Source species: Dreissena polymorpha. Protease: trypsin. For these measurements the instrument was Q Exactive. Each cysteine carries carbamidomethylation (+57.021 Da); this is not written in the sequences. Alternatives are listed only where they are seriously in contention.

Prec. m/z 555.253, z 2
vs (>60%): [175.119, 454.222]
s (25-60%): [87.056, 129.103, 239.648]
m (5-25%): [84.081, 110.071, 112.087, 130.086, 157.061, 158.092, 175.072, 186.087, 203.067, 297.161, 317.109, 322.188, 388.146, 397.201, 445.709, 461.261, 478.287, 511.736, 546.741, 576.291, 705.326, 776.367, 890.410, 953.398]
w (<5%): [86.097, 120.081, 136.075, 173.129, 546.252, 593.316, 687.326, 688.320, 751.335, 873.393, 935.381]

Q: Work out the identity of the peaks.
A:
mz,ion
87.056,immonium N
112.087,immonium R-NH3
120.081,immonium F
158.092,y1-NH3
175.072,a2
175.119,y1
186.087,int. NA
203.067,b2
297.161,y4++
317.109,b3
388.146,b4
397.201,y6++
445.709,y7-NH3++
454.222,y7++
461.261,y3-NH3
478.287,y3
511.736,y8++
546.252,parent-H2O++
546.741,parent-NH3++
576.291,y4-NH3
593.316,y4
705.326,y5-NH3
776.367,y6-NH3
890.410,y7-NH3
935.381,b8

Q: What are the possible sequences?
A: SDNAEDFRR
Estimated confidence: 0.99